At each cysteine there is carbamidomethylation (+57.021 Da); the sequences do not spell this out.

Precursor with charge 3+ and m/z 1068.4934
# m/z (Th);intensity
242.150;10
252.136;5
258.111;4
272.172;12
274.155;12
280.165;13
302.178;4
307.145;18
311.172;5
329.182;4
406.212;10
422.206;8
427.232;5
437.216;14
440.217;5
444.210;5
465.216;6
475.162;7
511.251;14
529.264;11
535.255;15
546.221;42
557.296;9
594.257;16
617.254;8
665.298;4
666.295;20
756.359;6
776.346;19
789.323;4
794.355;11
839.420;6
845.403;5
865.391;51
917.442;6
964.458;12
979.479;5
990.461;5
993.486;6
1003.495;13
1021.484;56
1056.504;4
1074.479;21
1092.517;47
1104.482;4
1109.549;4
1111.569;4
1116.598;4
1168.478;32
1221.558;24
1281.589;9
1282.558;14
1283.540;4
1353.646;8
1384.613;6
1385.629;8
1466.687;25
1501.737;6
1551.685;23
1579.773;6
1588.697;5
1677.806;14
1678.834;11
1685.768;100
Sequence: EGVATAPDFADPLSFPGFYEAGVAQMEVCK
How sure: secure
Elemental formula: C144H211N33O46S2; Calculated mass: 3202.4627 Da; Backbone bonds with an ion: 15 of 29; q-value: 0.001; Measured neutral mass: 3202.458 Da; Stretches of unproven order: E1-A6, P7-D11, P12-F15, G17-F18, C29-K30
Assignments: {"EAG internal": 258.11, "y2": 307.15, "GVAT internal": 329.18, "y3": 406.21, "b5-H2O": 440.22, "PGFY internal": 465.22, "y9 2+": 511.25, "b6": 529.26, "y4": 535.26, "PDFAD internal": 546.22, "PGFYE internal": 594.26, "PGFYEA internal": 665.30, "y5": 666.30, "y6-H2O": 776.35, "y6": 794.36, "y7": 865.39, "y8": 964.46, "y9": 1021.48, "y19-H2O 2+": 1056.50, "b11": 1074.48, "y10": 1092.52, "y11": 1221.56, "b14-H2O": 1353.65, "y12": 1384.61, "y14": 1588.70, "y15": 1685.77}

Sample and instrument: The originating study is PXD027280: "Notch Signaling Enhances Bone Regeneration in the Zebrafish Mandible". Sample source (organism): Danio rerio. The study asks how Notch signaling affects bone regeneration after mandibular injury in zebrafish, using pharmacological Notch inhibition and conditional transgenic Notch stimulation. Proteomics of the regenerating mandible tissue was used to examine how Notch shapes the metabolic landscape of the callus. The sample: material: regenerating mandible tissue. Digestion of the proteins employed trypsin. The mass spectrometer used for acquisition was Q Exactive HF. Note that fragments of known charge are reported as if singly charged.